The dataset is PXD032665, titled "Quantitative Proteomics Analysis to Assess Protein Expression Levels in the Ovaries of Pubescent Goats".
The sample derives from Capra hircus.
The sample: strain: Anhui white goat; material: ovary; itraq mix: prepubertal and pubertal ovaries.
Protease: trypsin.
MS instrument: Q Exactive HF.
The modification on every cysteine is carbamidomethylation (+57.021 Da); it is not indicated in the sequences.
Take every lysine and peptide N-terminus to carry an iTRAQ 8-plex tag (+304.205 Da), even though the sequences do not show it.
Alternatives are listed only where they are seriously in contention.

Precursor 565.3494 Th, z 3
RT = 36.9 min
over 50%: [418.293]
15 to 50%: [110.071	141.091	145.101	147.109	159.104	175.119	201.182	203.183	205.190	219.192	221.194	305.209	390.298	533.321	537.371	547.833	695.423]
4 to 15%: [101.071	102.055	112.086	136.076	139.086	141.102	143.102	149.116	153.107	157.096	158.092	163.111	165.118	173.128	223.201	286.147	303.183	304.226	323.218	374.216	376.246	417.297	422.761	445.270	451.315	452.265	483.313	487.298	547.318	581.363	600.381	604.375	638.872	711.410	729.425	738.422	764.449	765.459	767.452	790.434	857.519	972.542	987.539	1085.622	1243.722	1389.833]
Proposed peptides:
1. LDKELLAQR | almost certain
Modified residues: only the fixed ones | Monoisotopic mass: 1693.0348 Da | Precursor error: -5.0 ppm | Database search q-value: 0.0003
Labelled peaks: 101.071 Imm-Q; 102.055 Imm-E; 112.086 Imm-R-NH3; 158.092 y1-NH3; 175.119 y1; 286.147 y2-NH3; 303.183 y2; 305.209 whole tag; 374.216 y3; 390.298 a1; 418.293 b1; 483.313 b3^2; 487.298 y4; 533.321 b2; 547.833 b4^2; 581.363 y7^2; 600.381 y5; 604.375 b5^2; 638.872 y8^2; 711.410 y6-H2O; 729.425 y6